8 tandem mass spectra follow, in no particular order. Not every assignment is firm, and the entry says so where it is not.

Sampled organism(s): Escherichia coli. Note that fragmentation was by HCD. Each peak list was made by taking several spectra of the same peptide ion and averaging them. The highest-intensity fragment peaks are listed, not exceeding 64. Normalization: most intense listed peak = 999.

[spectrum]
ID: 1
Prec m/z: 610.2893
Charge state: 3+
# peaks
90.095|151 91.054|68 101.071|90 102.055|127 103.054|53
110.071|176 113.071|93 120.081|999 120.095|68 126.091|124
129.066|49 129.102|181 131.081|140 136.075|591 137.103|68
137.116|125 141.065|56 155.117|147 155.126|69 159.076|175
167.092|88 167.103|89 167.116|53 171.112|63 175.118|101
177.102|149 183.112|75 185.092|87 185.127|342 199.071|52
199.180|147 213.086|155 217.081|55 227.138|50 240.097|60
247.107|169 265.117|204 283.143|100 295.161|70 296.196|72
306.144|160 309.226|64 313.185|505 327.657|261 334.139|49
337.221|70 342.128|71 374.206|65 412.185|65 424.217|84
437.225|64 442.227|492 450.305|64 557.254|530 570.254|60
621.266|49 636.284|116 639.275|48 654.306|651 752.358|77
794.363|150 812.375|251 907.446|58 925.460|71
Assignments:
m/z 159.076: b2 +TG
m/z 306.144: b3 +F
m/z 141.065: b2-H2O
m/z 131.081: a2
m/z 342.128: int PDE
m/z 101.071: Q immonium
m/z 102.055: E immonium
m/z 120.081: F immonium
m/z 136.075: Y immonium
ID: TGFYMS[Carbamidomethyl]LIGTPDEQR[Carbamidomethyl]
Chance of being right: 60%
Other candidates: something unlisted [40%]

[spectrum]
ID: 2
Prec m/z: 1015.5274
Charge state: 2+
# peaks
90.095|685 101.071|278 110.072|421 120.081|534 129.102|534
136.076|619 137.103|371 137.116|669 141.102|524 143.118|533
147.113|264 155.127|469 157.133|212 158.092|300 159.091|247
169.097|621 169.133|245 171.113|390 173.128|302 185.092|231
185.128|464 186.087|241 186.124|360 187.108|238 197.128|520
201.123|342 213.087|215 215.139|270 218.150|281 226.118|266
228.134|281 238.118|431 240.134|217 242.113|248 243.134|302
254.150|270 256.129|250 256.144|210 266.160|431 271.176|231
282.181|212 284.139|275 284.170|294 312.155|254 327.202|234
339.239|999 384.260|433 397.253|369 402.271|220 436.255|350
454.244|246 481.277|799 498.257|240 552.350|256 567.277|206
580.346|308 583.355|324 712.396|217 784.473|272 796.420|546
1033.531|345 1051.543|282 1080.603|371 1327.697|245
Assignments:
m/z 147.113: y1 +K
m/z 171.113: b2 +GL
m/z 129.102: y1-H2O
m/z 1327.697: y12-H2O
m/z 454.244: b4-H2O
m/z 1051.543: b10-H2O
m/z 143.118: a2
ID: GLM[Carbamidomethyl]LNVTDPASIESVLE[Carbamidomethyl]K
Chance of being right: 10%
Other candidates: GLM[Carbamidomethyl]LNVTDPASIE[Carbamidomethyl]SVLEK [10%]; GLM[Carbamidomethyl]LNVTD[Carbamidomethyl]PASIESVLEK [10%]; GLMLNVTDPASIE[Carbamidomethyl]SVLE[Carbamidomethyl]K [5%]; something unlisted [65%]
The fragments leave the site open.

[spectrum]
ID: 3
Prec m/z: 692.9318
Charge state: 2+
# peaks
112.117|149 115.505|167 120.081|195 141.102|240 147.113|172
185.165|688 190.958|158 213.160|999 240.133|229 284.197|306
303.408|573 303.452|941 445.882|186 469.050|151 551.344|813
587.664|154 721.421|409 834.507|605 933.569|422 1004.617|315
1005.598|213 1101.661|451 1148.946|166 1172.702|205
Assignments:
m/z 147.113: y1 +K
m/z 721.421: y6
m/z 834.507: y7 +L
m/z 933.569: y8 +V
m/z 1004.617: y9 +A
m/z 1101.661: y10 +P
m/z 1172.702: y11 +A
m/z 213.160: b2 +LV
m/z 284.197: b3 +A
m/z 551.344: b6 +PAV
m/z 185.165: a2
m/z 240.133: int APA
ID: LVAPAVLSW[Trp->Kynurenin]LLAK
Chance of being right: 99%
Other candidates: n/a
Mods: oxidation to kynurenine on W9; Bonds covered: 7 of 12

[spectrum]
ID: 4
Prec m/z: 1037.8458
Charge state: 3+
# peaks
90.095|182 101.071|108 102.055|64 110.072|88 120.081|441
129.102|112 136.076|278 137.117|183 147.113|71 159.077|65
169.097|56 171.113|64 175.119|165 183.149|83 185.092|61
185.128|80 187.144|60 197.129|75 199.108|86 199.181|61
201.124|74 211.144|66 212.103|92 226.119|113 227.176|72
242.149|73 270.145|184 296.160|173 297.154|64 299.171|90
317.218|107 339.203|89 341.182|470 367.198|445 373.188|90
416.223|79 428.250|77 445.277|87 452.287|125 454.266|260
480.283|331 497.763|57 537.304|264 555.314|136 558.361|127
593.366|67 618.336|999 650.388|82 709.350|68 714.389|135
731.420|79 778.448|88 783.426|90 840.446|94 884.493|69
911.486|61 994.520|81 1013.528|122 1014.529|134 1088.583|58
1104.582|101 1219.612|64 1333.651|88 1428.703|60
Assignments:
m/z 175.119: y1 +R
m/z 618.336: y5
m/z 731.420: y6 +I
m/z 1104.582: y10
m/z 159.077: b2 +TG
m/z 714.389: y6-NH3
m/z 212.103: b3-H2O
m/z 373.188: int PFQ
m/z 101.071: Q immonium
m/z 102.055: E immonium
m/z 120.081: F immonium
ID: TGAALT[Acetyl]LDGATFSSETTLNNGTNTIPFQAR
Chance of being right: 60%
Other candidates: something unlisted [40%]

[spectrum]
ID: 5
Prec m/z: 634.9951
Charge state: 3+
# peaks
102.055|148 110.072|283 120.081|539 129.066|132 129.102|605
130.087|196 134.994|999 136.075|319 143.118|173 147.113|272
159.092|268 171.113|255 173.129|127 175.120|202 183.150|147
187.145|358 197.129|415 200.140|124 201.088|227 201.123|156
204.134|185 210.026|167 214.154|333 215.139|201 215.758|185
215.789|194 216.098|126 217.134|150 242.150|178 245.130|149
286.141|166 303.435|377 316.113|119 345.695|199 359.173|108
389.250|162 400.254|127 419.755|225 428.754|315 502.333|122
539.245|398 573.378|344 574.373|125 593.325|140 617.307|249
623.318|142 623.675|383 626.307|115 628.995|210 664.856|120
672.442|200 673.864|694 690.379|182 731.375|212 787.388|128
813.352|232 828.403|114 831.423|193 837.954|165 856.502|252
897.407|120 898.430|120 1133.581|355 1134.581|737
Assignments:
m/z 147.113: y1 +K
m/z 389.250: y3 +NK
m/z 502.333: y4 +L
m/z 573.378: y5 +A
m/z 672.442: y6 +V
m/z 673.864: y11^2
m/z 731.375: y12^2 +D
m/z 831.423: y14^2 +AE
m/z 242.150: b2 +QL
m/z 129.102: y1-H2O
m/z 130.087: y1-NH3
m/z 787.388: y13-NH3^2
m/z 539.245: b5-H2O
m/z 214.154: a2
m/z 628.995: parent-H2O^3
m/z 316.113: int AED
m/z 102.055: E immonium
m/z 120.081: F immonium
m/z 159.092: W immonium
m/z 574.373: y5 M+1
ID: QLAEDPFN[Oxidation]NWVALNKK
Chance of being right: 99%
Other candidates: n/a
Mods: oxidation on N8; Bonds covered: 8 of 15

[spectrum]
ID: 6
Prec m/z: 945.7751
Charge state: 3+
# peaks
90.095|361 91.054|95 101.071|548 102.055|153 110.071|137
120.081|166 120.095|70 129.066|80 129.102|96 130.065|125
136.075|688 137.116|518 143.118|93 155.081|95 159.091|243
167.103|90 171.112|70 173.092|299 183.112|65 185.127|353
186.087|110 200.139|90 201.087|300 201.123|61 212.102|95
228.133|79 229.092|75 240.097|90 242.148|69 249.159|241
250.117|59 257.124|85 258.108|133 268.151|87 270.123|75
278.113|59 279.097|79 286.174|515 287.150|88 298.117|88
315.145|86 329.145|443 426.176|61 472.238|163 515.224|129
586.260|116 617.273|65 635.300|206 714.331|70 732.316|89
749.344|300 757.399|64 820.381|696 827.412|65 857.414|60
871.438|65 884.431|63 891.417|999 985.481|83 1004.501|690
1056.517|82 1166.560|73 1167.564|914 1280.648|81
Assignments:
m/z 201.087: b2 +AE
m/z 329.145: b3 +Q
m/z 515.224: b4 +W
m/z 586.260: b5 +A
m/z 857.414: b8 +TGL
m/z 173.092: a2
m/z 101.071: Q immonium
m/z 102.055: E immonium
m/z 136.075: Y immonium
m/z 159.091: W immonium
ID: AEQWATGLK[Deamidated]YDANNIYLAAN[Deamidated]YGETR[Deamidated]
Chance of being right: 25%
Other candidates: AEQWATGLK[Deamidated]YDANN[Deamidated]IYLAANYGETR[Deamidated] [15%]; AEQWATGLK[Deamidated]YDAN[Deamidated]NIYLAANYGETR[Deamidated] [15%]; something unlisted [45%]
The fragments leave the site open.

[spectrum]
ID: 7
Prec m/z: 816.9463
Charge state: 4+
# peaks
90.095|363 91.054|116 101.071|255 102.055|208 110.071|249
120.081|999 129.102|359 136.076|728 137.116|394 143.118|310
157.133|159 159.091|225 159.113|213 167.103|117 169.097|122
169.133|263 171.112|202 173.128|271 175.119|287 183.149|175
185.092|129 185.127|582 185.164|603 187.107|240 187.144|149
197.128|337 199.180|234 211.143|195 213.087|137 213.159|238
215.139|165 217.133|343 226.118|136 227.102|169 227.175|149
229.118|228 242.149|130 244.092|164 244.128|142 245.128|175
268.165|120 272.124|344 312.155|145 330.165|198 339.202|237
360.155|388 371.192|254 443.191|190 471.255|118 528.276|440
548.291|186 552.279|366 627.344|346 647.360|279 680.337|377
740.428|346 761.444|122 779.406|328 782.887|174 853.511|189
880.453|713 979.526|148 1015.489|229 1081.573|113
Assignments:
m/z 185.127: y1 +R[Label:13C(6)15N(4)]
m/z 552.279: y4 +GFY
m/z 680.337: y5 +Q
m/z 779.406: y6 +V
m/z 880.453: y7 +T
m/z 979.526: y8 +V
m/z 213.159: b2 +VI
m/z 185.164: a2
m/z 360.155: int PFD
m/z 548.291: int PK[Label:13C(6)15N(2)]DQA
m/z 647.360: int PK[Label:13C(6)15N(2)]DQAV
m/z 101.071: Q immonium
m/z 102.055: E immonium
m/z 120.081: F immonium
m/z 136.076: Y immonium
ID: VINGVVELPK[Label:13C(6)15N(2)]DQAVLIEPFDTVTVQGFYR[Label:13C(6)15N(4)]
Chance of being right: 90%
Other candidates: n/a
Mods: a heavy SILAC label on K10 and a heavy SILAC label on R29; Bonds covered: 7 of 28

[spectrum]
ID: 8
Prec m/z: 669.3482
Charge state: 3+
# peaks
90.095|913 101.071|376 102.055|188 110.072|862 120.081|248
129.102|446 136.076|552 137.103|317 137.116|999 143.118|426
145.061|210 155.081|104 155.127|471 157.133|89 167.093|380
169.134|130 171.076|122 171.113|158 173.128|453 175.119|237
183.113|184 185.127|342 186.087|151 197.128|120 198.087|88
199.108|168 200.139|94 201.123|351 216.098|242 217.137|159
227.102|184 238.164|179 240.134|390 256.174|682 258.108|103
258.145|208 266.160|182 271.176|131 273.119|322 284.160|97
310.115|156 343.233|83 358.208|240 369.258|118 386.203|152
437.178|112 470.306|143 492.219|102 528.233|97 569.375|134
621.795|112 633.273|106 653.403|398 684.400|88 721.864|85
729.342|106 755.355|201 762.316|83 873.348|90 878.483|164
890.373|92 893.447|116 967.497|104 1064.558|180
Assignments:
m/z 201.123: b2 +IS
m/z 258.145: b3 +G
m/z 386.203: b5 +AG
m/z 129.102: y1-H2O
m/z 343.233: y3-H2O
m/z 183.113: b2-H2O
m/z 240.134: b3-H2O
m/z 173.128: a2
m/z 358.208: a5
m/z 101.071: Q immonium
m/z 102.055: E immonium
m/z 110.072: H immonium
ID: ISGAGIQESH[Carbamidomethyl]VH[Carbamidomethyl]DVTITK
Chance of being right: 30%
Other candidates: ISGAGIQESHVH[Carbamidomethyl]D[Carbamidomethyl]VTITK [10%]; ISGAGIQESH[Carbamidomethyl]VHD[Carbamidomethyl]VTITK [5%]; ISGAGIQE[Carbamidomethyl]SHVH[Carbamidomethyl]DVTITK [5%]; something unlisted [50%]
The fragments leave the site open.